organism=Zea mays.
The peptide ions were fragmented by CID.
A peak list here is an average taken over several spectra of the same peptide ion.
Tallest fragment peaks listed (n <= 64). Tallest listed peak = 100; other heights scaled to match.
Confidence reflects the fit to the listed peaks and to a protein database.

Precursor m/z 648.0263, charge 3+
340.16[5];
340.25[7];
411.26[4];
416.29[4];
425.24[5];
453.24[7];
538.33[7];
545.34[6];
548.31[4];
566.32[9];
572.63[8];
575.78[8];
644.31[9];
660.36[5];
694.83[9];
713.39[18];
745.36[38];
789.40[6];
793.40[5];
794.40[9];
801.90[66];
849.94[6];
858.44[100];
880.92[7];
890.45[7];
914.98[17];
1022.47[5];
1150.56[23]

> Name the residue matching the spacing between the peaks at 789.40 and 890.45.
The interval measures 101.05 and matches threonine (T), residue mass 101.05.

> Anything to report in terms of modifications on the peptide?
The answer is no.

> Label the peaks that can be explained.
[(858.44, "y14 2+"), (801.90, "y13 2+"), (745.36, "y12 2+"), (1150.56, "y9"), (914.98, "y15 2+"), (694.83, "y11 2+"), (644.31, "y10 2+"), (575.78, "y9 2+"), (572.63, "y14 3+"), (340.25, "b3"), (453.24, "int. ITTH"), (890.45, "y7"), (789.40, "y6"), (545.34, "y4"), (660.36, "y5"), (340.16, "int. TTH"), (416.29, "y3")]

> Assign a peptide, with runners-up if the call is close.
{"LLIITTHPYTEDEIRK": 0.99}